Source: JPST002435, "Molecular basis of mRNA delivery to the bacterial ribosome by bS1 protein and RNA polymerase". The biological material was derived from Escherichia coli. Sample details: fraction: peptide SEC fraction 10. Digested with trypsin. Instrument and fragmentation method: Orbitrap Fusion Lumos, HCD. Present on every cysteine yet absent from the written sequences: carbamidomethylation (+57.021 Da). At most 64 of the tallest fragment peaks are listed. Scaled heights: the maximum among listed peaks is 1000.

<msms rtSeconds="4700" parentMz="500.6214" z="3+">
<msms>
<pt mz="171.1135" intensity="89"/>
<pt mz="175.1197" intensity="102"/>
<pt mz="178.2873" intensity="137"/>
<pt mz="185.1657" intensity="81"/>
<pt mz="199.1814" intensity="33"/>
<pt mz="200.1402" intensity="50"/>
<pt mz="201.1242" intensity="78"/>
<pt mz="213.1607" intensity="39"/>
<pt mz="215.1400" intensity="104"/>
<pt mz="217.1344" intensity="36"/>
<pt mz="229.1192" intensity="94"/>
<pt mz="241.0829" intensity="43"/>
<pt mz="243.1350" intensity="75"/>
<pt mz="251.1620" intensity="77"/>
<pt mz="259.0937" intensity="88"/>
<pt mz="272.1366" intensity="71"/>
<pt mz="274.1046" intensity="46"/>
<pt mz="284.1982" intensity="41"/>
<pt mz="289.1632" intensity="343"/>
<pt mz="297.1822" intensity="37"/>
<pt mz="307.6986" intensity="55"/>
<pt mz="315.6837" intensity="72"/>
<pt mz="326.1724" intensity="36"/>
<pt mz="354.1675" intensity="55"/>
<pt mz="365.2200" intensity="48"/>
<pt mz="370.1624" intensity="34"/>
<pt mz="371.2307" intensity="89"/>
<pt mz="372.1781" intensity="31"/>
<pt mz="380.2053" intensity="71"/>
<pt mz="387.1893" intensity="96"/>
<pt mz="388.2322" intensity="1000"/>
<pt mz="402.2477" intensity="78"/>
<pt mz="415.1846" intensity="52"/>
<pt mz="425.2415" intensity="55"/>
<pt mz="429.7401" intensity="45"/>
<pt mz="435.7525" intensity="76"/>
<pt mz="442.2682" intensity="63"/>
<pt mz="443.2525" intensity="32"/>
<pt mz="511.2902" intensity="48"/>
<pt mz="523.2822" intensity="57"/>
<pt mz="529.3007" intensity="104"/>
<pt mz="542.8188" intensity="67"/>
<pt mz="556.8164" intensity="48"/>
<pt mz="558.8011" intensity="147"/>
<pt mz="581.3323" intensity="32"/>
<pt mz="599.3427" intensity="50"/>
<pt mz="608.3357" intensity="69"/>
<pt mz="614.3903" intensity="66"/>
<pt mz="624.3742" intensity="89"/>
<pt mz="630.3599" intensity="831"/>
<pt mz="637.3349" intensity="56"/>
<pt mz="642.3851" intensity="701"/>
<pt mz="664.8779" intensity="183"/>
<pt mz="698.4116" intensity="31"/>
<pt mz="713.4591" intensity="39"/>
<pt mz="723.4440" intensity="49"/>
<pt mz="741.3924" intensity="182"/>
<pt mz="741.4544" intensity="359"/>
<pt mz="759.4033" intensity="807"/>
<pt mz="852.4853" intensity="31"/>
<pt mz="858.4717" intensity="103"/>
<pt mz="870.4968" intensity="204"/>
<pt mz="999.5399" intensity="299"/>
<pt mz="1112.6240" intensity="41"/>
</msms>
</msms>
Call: unknown
Precursor neutral mass: 1498.842 Da